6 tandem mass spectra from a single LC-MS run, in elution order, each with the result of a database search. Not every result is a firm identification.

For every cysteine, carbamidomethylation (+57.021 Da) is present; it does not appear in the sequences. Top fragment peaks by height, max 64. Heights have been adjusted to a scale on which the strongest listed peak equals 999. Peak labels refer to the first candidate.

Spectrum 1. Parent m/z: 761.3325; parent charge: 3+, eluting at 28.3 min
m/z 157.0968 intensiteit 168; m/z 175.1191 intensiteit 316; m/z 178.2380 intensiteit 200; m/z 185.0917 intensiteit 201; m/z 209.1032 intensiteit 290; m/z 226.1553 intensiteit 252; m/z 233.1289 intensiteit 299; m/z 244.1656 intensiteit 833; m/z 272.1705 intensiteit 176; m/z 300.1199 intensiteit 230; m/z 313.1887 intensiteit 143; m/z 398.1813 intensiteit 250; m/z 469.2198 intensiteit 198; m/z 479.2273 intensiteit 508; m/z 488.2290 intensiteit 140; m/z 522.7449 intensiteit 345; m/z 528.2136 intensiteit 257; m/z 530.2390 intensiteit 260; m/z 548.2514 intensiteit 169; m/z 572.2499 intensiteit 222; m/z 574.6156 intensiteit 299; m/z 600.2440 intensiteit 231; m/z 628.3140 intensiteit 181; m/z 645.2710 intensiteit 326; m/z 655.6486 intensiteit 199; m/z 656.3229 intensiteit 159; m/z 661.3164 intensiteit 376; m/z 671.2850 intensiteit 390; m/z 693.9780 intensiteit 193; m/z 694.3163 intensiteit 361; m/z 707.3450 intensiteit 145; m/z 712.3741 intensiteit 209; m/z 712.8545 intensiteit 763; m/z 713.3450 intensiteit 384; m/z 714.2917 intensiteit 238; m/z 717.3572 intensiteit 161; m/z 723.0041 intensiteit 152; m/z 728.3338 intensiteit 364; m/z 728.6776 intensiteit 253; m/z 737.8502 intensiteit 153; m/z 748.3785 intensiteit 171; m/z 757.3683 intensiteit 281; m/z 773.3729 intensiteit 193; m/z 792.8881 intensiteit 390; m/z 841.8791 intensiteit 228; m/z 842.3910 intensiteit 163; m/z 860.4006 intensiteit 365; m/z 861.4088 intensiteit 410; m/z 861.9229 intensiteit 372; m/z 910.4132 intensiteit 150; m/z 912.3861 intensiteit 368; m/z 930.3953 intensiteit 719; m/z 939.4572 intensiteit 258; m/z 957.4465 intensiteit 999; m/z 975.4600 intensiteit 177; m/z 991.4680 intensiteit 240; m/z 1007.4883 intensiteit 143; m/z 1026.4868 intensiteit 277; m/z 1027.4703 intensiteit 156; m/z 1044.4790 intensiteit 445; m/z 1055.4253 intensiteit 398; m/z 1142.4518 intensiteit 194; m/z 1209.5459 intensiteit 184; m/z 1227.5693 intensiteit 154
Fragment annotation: 244.1656: y2 | 1055.4253: y9 | 528.2136: y9(2+) | 1142.4518: y10 | 841.8791: y16(2+) | 910.4132: y17(2+) | 693.9780: y19(3+) | 300.1199: b3 | 600.2440: b5 | 671.2850: b6 | 930.3953: b9 | 1227.5693: b12 | 226.1553: y2-18 | 313.1887: y3-98 | 157.0968: y3-98(2+) | 530.2390: y5-98 | 645.2710: y6-98 | 773.3729: y7-98 | 860.4006: y8-98 | 957.4465: y9-98 | 479.2273: y9-98(2+) | 1044.4790: y10-98 | 522.7449: y10-98(2+) | 656.3229: y13-98(2+) | 757.3683: y15-98(2+) | 792.8881: y16-98(2+) | 861.4088: y17-98(2+) | 991.4680: y19-98(2+) | 912.3861: b9-18 | 1209.5459: b12-18 | 572.2499: a5 | 728.6776: parent-98(3+) | 185.0917: internal-SP | 209.1032: internal-HA | 398.1813: internal-PYH | 469.2198: internal-PYHA | 694.3163: y19(3+)+i
Proposed peptide: SDPYHATTGPLSPSKDCGS(ph)PK
Confidence: almost certain, 99%
Calculated mass: 2280.9722 Da; Intensity explained: 64%; Protein: Gap junction alpha-1 protein (Gja1, P23242); Order not shown by the fragments: S1-D2, T7-G9, P10-L11, P13-S19, P20-K21

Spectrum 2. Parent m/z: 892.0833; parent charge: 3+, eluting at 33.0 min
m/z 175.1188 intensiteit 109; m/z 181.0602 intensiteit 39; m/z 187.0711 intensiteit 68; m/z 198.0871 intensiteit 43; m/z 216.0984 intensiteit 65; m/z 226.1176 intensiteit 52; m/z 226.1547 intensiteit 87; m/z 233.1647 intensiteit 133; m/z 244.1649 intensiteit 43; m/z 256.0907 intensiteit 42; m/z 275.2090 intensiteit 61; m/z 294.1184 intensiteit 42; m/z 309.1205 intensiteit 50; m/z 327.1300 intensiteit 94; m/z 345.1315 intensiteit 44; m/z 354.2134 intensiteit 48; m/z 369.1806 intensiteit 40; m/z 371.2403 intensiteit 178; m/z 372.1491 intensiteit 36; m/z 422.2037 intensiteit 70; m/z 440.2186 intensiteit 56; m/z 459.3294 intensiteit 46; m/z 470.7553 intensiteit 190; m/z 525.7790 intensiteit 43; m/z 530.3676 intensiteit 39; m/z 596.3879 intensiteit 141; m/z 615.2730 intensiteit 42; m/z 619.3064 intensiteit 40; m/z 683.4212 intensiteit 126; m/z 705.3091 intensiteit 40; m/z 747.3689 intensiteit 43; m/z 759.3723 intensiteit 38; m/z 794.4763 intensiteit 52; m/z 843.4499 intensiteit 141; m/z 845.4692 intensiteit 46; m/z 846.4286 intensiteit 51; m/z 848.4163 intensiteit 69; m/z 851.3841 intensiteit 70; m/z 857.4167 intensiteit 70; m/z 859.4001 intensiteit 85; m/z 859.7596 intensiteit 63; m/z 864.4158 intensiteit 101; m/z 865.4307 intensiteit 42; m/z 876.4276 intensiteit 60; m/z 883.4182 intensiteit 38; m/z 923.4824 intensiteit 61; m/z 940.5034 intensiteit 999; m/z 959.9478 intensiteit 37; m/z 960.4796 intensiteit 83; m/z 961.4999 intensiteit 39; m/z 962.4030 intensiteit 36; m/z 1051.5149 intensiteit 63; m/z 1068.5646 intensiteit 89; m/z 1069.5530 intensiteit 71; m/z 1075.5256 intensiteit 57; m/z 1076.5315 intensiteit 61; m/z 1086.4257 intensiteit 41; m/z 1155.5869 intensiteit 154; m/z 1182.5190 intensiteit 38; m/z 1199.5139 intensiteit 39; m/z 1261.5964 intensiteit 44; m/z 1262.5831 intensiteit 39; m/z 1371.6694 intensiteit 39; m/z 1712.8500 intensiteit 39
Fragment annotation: 175.1188: y1 | 371.2403: y3 | 596.3879: y5 | 683.4212: y6 | 843.4499: y7 | 940.5034: y8 | 470.7553: y8(2+) | 1068.5646: y9 | 1155.5869: y10 | 1712.8500: y16 | 187.0711: b2 | 962.4030: b9 | 354.2134: y3-17 | 923.4824: y8-17 | 525.7790: y9-18(2+) | 848.4163: y16-17(2+) | 327.1300: b4-18 | 440.2186: b5-18 | 864.4158: b9-98 | 1199.5139: b12-18 | 198.0871: internal-SQ-18 | 216.0984: internal-SQ | 226.1176: internal-QP | 226.1547: internal-PK
Proposed peptide: EGASLLSHS(ph)PGTSSQSQPCSPKPVR
Confidence: about even, 60%
Runners-up: EGAS(ph)LLSHSPGTSSQSQPCSPKPVR, less likely, 15%; EGASLLS(ph)HSPGTSSQSQPCSPKPVR, less likely, 10%; other, less likely, 15%
Localization is not certain.
Protein: mRNA (2'-O-methyladenosine-N(6)-)-methyltransferase (Pcif1, P59114)

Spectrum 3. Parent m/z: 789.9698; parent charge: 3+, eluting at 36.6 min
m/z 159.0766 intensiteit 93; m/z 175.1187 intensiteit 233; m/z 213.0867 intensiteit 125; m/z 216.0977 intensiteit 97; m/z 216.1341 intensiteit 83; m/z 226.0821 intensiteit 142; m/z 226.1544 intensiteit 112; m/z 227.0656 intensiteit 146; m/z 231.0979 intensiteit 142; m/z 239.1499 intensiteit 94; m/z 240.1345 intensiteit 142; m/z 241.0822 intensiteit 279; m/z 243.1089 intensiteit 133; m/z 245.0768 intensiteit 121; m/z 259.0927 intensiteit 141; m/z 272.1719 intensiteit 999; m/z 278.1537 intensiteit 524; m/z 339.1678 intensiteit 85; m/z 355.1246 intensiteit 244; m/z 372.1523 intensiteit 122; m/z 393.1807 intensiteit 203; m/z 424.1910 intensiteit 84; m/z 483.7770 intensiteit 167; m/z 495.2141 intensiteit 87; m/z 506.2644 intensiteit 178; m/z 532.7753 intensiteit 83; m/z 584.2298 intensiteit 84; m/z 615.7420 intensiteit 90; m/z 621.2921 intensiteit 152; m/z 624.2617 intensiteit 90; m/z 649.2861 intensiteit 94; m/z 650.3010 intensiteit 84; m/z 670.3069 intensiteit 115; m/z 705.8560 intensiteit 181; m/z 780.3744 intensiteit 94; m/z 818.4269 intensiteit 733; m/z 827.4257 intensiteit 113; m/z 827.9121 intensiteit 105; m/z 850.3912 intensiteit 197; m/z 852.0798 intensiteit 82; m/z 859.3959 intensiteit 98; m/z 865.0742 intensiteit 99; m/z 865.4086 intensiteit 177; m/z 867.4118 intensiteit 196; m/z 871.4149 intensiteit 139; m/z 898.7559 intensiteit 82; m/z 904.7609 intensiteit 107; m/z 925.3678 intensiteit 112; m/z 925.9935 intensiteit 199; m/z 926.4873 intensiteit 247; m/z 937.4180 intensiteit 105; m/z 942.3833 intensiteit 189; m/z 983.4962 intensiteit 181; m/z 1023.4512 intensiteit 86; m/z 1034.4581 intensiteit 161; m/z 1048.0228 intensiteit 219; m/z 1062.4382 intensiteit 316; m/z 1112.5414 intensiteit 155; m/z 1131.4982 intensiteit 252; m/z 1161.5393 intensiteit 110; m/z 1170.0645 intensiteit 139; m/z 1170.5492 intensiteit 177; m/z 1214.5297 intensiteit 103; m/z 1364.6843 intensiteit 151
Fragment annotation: 278.1537: y2 | 393.1807: y3 | 506.2644: y4 | 621.2921: y5 | 850.3912: y7 | 259.0927: b2 | 1131.4982: y10-98 | 241.0822: b2-18 | 355.1246: b3-18 | 584.2298: b5-18 | 231.0979: a2 | 372.1523: internal-ENQ
Proposed peptide: EENQTGPTTT(ph)PS(ph)DTQDLDMK
Confidence: about even, 40%
Runners-up: EENQTGPTT(ph)TPS(ph)DTQDLDMK, less likely, 15%; EENQTGPT(ph)TTPS(ph)DTQDLDMK, less likely, 10%; EENQT(ph)GPTTTPS(ph)DTQDLDMK, less likely, 10%; other, less likely, 25%
Localization is not certain.

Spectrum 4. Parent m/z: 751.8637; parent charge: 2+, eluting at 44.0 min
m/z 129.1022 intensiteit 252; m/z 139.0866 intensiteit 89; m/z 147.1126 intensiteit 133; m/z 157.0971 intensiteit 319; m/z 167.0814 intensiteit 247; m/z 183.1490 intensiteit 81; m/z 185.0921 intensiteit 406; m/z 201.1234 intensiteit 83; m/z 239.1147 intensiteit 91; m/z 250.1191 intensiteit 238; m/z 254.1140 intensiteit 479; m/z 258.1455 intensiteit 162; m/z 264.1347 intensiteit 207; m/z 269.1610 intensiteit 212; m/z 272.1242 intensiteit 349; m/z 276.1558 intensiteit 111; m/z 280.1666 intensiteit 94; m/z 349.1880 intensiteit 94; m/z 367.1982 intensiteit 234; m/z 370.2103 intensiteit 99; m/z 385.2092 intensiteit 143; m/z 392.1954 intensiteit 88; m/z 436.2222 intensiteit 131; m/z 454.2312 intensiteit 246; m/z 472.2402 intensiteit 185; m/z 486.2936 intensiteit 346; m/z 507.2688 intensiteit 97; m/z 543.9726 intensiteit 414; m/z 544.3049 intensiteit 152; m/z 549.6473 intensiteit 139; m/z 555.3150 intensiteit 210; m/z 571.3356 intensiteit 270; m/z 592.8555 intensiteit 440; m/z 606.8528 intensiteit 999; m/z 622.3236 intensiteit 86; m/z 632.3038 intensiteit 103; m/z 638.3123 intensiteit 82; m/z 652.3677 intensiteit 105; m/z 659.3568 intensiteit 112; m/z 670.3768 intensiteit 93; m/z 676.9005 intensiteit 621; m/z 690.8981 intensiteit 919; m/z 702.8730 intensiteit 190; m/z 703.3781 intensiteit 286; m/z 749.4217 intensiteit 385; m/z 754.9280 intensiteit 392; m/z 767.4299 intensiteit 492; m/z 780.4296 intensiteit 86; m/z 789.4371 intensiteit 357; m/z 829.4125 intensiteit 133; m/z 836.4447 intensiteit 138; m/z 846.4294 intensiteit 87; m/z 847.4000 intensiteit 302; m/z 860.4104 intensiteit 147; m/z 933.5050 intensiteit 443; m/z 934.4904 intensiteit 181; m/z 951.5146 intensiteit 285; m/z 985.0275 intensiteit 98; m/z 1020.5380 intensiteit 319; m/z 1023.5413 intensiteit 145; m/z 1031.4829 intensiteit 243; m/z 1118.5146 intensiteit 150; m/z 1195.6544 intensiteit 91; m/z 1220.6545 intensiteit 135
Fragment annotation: 147.1126: y1 | 276.1558: y2 | 486.2936: y4 | 847.4000: y7 | 1031.4829: y9 | 1118.5146: y10 | 185.0921: b2 | 272.1242: b3 | 385.2092: b4 | 472.2402: b5 | 129.1022: y1-18 | 258.1455: y2-18 | 555.3150: y5-98 | 652.3677: y6-98 | 749.4217: y7-98 | 836.4447: y8-98 | 933.5050: y9-98 | 1020.5380: y10-98 | 1220.6545: y12-98 | 659.3568: y13-98(2+) | 167.0814: b2-18 | 254.1140: b3-18 | 367.1982: b4-18 | 454.2312: b5-18 | 638.3123: b7-18 | 157.0971: a2 | 702.8730: parent-98(2+) | 201.1234: internal-SL | 703.3781: parent-98(2+)+i
Proposed peptide: SPSLSPSPPS(ph)PIEK
Confidence: about even, 60%
Runners-up: SPSLSPS(ph)PPSPIEK, about even, 40%
Localization is not certain.
Protein: Microtubule-associated protein 1B (Map1b, P14873)

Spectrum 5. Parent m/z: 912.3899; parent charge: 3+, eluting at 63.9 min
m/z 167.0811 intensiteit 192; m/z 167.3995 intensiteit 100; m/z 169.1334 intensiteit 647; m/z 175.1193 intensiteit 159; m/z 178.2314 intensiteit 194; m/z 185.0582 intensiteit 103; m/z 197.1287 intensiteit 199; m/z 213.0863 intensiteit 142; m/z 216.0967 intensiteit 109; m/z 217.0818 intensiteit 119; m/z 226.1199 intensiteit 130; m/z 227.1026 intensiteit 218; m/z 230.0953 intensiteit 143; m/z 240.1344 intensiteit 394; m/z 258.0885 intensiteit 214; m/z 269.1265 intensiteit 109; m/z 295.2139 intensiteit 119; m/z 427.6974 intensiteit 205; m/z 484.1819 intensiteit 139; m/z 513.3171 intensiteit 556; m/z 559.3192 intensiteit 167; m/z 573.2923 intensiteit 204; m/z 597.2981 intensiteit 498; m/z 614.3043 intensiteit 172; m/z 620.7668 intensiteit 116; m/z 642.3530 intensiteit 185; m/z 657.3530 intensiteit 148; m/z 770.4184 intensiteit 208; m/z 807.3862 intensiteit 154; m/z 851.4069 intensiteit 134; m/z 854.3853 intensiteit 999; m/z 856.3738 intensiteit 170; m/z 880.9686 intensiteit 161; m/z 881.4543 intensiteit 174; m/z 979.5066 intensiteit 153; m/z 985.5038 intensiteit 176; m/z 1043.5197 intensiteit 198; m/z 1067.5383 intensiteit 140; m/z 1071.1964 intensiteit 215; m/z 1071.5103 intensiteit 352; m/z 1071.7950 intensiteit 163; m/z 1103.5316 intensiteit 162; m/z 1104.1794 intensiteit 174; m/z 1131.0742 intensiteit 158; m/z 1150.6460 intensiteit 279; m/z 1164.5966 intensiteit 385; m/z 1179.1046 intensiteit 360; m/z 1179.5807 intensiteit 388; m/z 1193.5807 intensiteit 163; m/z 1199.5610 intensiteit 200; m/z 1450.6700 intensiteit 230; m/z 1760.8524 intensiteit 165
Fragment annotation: 175.1193: y1 | 513.3171: y4 | 642.3530: y5 | 770.4184: y6 | 1043.5197: y9 | 216.0967: b2 | 1199.5610: y11-98
Proposed peptide: TNS(ph)PDLDSQSLSLS(ph)SGTDQEPLQR
Confidence: less likely, 25%
Runners-up: TNS(ph)PDLDSQSLSLSS(ph)GTDQEPLQR, less likely, 25%; TNSPDLDSQSLS(ph)LSS(ph)GTDQEPLQR, less likely, 10%; TNSPDLDSQS(ph)LSLS(ph)SGTDQEPLQR, less likely, 5%; other, less likely, 35%
Localization is not certain.

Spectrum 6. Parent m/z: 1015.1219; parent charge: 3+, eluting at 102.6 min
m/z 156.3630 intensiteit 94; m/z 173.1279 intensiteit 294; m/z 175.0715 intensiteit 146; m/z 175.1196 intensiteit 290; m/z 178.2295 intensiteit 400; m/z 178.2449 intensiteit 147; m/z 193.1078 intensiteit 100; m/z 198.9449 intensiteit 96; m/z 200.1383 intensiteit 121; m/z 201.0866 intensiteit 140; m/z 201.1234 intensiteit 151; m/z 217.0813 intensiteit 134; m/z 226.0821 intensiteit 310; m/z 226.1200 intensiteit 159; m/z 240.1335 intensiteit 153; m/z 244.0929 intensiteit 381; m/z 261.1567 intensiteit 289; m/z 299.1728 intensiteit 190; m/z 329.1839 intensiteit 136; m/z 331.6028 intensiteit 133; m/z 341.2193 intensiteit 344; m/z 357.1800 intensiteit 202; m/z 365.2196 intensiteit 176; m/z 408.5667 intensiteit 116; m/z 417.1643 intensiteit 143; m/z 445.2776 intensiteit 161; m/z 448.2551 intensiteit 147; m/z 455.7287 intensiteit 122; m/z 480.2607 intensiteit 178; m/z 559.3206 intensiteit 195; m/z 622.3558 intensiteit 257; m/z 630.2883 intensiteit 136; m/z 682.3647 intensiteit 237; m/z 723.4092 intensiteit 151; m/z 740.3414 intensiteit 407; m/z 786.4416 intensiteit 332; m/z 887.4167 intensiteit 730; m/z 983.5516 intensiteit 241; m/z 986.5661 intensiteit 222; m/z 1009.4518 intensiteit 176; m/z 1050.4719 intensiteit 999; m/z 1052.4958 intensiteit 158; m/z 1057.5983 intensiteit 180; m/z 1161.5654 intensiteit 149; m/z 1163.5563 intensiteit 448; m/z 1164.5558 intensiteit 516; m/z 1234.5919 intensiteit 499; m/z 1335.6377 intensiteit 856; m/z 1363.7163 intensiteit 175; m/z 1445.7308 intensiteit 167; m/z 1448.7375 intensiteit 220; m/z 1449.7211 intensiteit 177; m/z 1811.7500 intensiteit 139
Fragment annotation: 175.1196: y1 | 480.2607: y4 | 740.3414: y6 | 887.4167: y7 | 1050.4719: y8 | 1163.5563: y9 | 1234.5919: y10 | 1335.6377: y11 | 1448.7375: y12 | 175.0715: b2 | 244.0929: b3-98 | 357.1800: b4-98 | 1009.4518: parent-17(3+) | 201.0866: internal-EA | 217.0813: internal-ES | 329.1839: internal-KEA | 1164.5558: y9+i
Proposed peptide: SSS(ph)ISSIDKDS(ph)KEAITALYFMESFAR
Confidence: less likely, 20%
Runners-up: SSS(ph)ISS(ph)IDKDSKEAITALYFMESFAR, less likely, 15%; SSSISS(ph)IDKDS(ph)KEAITALYFMESFAR, less likely, 15%; SSS(ph)IS(ph)SIDKDSKEAITALYFMESFAR, less likely, 10%; other, about even, 40%
Localization is not certain.
Another precursor seems to contribute: TVPPAVTGVTFLSGGQSEEEASINLNAINK (3+), giving 201.1234: b2 | 261.1567: y2 | 445.2776: y4 | 559.3206: y5 | 723.4092: b8 | 986.5661: y9 | 1057.5983: y10

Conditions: The material is from Mus musculus. Recorded for this sample: strain: C57; material: sensorimotor cortex homogenate; treatment: monomeric alpha-synuclein (control); time: 3 months post-injection; extract: phosphopeptide enrichment (PolyMAC). Proteins were proteolysed with trypsin. Acquisition details: instrument Orbitrap Fusion Lumos, fragmentation HCD.